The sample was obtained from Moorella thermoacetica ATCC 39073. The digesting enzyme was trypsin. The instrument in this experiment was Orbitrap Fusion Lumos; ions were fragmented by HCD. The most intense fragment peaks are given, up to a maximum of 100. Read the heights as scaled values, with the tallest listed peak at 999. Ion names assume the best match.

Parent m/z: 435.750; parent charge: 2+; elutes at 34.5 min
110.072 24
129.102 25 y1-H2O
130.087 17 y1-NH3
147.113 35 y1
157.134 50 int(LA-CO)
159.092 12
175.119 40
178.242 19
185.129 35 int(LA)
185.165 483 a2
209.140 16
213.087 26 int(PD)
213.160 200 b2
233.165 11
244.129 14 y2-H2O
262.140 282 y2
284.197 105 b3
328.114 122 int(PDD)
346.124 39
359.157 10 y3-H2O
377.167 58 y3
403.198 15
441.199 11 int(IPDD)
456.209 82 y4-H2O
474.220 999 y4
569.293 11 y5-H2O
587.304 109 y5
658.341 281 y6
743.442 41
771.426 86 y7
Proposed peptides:
* VLAIPDDK (almost certain)
Mods: none
Molecular formula: C39H67N9O13
Calculated mass: 869.4858 Da
Explained intensity: 93%
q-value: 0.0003
Observed mass: 869.485 Da
Order not shown by the fragments: none